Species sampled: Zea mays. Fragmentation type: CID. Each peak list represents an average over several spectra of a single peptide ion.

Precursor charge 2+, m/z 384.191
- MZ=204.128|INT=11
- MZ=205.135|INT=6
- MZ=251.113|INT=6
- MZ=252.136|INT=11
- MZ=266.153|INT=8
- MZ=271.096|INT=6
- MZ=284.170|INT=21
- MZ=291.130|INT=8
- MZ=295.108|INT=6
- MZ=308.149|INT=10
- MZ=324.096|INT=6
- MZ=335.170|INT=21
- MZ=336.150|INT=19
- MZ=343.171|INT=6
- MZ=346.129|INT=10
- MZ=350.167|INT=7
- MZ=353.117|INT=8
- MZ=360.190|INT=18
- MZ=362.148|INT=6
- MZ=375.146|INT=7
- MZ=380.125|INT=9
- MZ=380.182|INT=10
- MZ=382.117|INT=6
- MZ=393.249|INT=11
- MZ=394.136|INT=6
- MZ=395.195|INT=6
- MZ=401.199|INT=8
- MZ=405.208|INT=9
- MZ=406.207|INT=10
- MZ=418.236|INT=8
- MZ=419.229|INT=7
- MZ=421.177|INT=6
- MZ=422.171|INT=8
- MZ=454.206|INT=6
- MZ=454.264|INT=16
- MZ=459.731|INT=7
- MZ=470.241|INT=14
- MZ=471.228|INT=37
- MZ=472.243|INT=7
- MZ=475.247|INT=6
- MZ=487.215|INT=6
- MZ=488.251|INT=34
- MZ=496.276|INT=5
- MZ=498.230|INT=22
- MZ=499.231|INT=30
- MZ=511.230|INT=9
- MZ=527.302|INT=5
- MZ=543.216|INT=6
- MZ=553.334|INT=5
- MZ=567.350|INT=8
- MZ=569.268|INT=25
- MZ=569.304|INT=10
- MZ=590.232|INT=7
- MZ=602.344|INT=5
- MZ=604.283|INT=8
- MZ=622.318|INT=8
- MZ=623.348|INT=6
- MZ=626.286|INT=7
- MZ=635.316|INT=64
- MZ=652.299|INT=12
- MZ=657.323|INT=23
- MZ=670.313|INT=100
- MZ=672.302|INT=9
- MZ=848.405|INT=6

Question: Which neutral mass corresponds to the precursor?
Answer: Multiplying (m/z − 1.00728) by 2 gives a neutral mass of 766.367 Da.

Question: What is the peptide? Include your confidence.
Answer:
1) PTAYMGK (confidence 0.99)

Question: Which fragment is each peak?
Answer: 335.170 (y3+) | 498.230 (y4+) | 569.268 (y5+) | 670.313 (y6+) | 652.299 (y6-H2O+) | 336.150 (int TAY)

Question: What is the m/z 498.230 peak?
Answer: The ion y4+ accounts for m/z 498.230: the last 4 residues (YMGK), charge 1+.

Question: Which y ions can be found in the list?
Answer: y3, y4, y5 and y6.

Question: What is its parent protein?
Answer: Methionine S-methyltransferase (MMT1, Q8W519), residues 1011 to 1017.

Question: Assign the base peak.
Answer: Peak m/z 670.313 -> y6+: the last 6 residues (TAYMGK), charge 1+.